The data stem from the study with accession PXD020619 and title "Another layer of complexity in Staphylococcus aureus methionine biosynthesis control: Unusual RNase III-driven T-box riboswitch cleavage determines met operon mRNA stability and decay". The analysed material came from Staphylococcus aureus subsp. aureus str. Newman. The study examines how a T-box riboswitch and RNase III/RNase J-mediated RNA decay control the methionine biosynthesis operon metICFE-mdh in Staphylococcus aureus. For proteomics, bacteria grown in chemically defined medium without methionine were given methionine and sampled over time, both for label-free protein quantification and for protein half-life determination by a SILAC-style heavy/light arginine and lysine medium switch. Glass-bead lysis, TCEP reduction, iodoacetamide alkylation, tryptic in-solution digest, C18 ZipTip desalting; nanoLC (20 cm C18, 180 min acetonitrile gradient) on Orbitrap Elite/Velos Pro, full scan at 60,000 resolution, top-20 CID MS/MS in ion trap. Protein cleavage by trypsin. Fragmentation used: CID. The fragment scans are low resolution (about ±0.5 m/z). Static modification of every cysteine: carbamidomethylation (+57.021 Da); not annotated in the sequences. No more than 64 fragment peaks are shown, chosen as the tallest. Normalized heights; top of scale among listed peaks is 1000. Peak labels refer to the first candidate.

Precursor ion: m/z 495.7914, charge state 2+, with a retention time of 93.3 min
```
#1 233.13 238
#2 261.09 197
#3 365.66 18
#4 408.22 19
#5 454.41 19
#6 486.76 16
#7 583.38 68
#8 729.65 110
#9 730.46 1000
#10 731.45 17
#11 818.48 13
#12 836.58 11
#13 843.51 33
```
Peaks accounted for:
| m/z | ion |
|---|---|
| 233.13 | a2 |
| 261.09 | b2 |
| 408.22 | b3 |
| 583.38 | y5 |
| 730.46 | y6 |
| 731.45 | y6 isotope |
| 818.48 | b7-H2O |
| 843.51 | y7 |
Assignment: FLFETVVK[Label:13C(6)15N(2)] [very high, 99%]
Mods: a heavy SILAC label on K8; Molecular formula: C43[13C]6H75N7[15N]2O12; Error: +0.5 ppm; Matched intensity: 90%; Backbone bonds with an ion: 3 of 7; Taxon: Staphylococcus aureus; Neutral mass: 989.568 Da; Residues the ladder does not order: E4-K8